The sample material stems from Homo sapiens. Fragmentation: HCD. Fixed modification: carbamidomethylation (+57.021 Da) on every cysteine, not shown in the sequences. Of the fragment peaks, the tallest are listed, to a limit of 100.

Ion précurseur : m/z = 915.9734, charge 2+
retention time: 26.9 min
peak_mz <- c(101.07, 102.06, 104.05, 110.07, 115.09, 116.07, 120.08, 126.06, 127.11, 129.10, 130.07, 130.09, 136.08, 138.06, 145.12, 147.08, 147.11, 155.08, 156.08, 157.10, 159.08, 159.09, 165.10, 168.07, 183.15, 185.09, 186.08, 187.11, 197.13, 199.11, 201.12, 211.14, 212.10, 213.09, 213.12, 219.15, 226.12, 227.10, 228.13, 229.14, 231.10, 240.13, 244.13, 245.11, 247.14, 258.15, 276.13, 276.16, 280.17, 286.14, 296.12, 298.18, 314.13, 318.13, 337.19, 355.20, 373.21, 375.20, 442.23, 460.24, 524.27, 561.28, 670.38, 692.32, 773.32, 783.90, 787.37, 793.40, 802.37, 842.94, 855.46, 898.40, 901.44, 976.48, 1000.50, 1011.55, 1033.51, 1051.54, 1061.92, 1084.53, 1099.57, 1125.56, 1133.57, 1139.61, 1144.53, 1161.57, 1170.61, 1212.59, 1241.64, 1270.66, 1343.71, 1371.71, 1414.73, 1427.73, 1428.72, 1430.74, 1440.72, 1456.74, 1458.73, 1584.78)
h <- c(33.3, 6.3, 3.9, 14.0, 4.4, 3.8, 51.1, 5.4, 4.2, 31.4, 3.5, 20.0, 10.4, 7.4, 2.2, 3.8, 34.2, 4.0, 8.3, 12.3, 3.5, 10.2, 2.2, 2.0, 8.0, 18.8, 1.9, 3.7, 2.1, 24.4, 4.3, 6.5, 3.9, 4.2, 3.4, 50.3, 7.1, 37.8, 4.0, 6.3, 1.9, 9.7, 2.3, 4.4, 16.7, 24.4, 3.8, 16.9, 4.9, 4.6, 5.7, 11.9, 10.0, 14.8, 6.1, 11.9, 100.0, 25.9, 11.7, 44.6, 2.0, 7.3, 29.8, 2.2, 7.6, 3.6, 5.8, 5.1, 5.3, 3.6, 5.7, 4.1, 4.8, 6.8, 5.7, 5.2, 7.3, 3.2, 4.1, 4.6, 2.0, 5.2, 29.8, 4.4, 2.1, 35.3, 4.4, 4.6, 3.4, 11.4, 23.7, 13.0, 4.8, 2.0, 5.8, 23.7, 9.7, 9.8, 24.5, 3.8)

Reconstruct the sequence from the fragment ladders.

Precursor m/z 915.9734, charge 2+, neutral mass 1829.932 Da.

The y ions, taken from the C-terminus, build up from water plus a proton (19.018):
y1 147.11: +128.09 = K
y2 276.16: +129.05 = E
y3 373.21: +97.05 = P
y4 460.24: +87.03 = S
y6 670.38: +210.14 = a gap, perhaps L/I + P
y8 855.46: +185.08 = a gap, perhaps A + N, or G + Q
y9 1011.55: +156.09 = R
y10 1139.61: +128.06 = Q
y11 1270.66: +131.05 = M
y12 1456.74: +186.08 = W
What is left from the last y ion to MH+: 374.20 = a gap of unknown composition

b series | from N-terminus | start H+ (1.007):
b2 247.14: +246.13 = a gap, perhaps F + V
b3 375.20: +128.06 = Q
b4 561.28: +186.08 = W
b5 692.32: +131.04 = M
b7 976.48: +284.16 = a gap, perhaps Q + R
b8 1033.51: +57.03 = G
b9 1161.57: +128.06 = Q
b11 1371.71: +210.14 = a gap, perhaps L/I + P
b12 1458.73: +87.02 = S
Final b -> MH+ less water: 354.20 = a gap of unknown composition

That gives <gap 246.13>QWMQRGQ<gap 210.14>SPEK; these steps do not settle the rest.

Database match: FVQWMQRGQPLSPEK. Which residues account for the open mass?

FV weighs 246.137, for the gap of 246.13.
PL weighs 210.137, for the gap of 210.14.
Calculated mass 1829.925 Da; observed 1829.932 Da.

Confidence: firm, 99%
Peak labels:
373.21	y3
120.08	imm F
219.15	a2
460.24	y4
227.10	PE internal
1161.57	b9
147.11	y1
101.07	imm Q
129.10	y1-H2O
670.38	y6
1133.57	a9
375.20	b3
1458.73	b12
199.11	PE-CO internal
258.15	y2-H2O
1430.74	a12
1343.71	a11
130.09	y1-NH3
185.09	SP internal
276.16	y2
247.14	b2
318.13	WM internal
1371.71	b11
157.10	SP-CO internal
355.20	y3-H2O
298.18	PLS internal
442.23	y4-H2O
1270.66	y11
159.09	imm W
314.13	SPE internal
1456.74	y12
1440.72	b12-H2O
183.15	PL-CO internal
561.28	b4
1033.51	b8
226.12	QP internal
976.48	b7
211.14	PL internal
102.06	imm E
855.46	y8
296.12	SPE-H2O internal
802.37	b6-H2O
1011.55	y9
280.17	PLS-H2O internal
1139.61	y10
201.12	LS internal
228.13	VQ internal
104.05	imm M
783.90	y13-H2O 2+
692.32	b5
1144.53	b9-NH3
524.27	PLSPE internal